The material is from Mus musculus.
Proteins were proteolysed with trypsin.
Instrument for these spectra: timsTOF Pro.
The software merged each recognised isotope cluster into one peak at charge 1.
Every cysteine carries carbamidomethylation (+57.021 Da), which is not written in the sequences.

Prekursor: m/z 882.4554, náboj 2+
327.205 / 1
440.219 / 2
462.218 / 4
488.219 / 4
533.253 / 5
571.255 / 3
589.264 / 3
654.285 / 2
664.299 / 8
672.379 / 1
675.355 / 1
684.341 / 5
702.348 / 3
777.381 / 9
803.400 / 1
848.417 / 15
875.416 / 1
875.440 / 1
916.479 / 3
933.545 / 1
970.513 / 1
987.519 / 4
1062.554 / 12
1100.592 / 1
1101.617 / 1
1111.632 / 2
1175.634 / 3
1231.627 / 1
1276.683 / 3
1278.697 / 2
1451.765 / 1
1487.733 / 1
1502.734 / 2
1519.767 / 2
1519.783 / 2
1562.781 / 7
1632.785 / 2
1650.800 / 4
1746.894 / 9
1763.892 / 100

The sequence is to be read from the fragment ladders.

A precursor at m/z 882.4554 with charge 2+ means a neutral mass of 1762.896 Da.

y series | from C-terminus | start H2O + H+ (19.018):
y? 462.218: +443.200 = a gap (residues unknown)
y? 533.253: +71.035 = A
y? 664.299: +131.046 = M
y? 777.381: +113.082 = L/I
y? 848.417: +71.036 = A
y? 1062.554: +214.137 = possibly L/I + T (order not shown)
y? 1175.634: +113.080 = L/I
y? 1276.683: +101.049 = T
y? 1519.767: +243.084 = possibly D + Q, or E + N, or G + W (order not shown)
y? 1650.800: +131.033 = M
What is left from the last y ion to MH+: 113.10 = L/I

Stepping through the b ions from the N-terminus, beginning from a proton (1.007):
b? 488.219: +487.212 = a gap (residues unknown)
b? 589.264: +101.045 = T
b? 702.348: +113.084 = L/I
b? 916.479: +214.131 = possibly L/I + T (order not shown)
b? 987.519: +71.040 = A
b? 1100.592: +113.073 = L/I
b? 1231.627: +131.035 = M
b? 1502.734: +271.107 = a gap (residues unknown)
Difference between MH+ less water and the last b ion: 243.16 = a gap (residues unknown)

b 1502.734 plus y 462.218 differs from the neutral mass plus two protons by 200.04 = a gap (residues unknown)

So far the sequence reads LM[243.084 Da]TL[214.131 Da]ALMA[200.04 Da][243.16 Da], with masses in place of the unread parts. Mass does not tell L from I, so L stands for either.

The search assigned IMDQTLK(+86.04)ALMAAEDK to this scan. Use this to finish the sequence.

243.084: DQ, 243.086 by calculation
214.131: K(+86.04), 214.132 by calculation
200.04: AE, 200.080 by calculation
243.16: DK, 243.122 by calculation
Whole peptide: calculated 1762.885 Da, measured 1762.896.

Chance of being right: 90%
Assigned peaks: y(4) (462.218), b(4) (488.219), y(5) (533.253), b(5)-18 (571.255), b(5) (589.264), y(6) (664.299), b(6)-18 (684.341), b(6) (702.348), y(7) (777.381), y(8) (848.417), b(7) (916.479), b(8) (987.519), y(9) (1062.554), b(9) (1100.592), y(10) (1175.634), b(10) (1231.627), y(11) (1276.683), b(13) (1502.734), y(13) (1519.767), y(14)-18 (1632.785), y(14) (1650.800), prec (1763.892)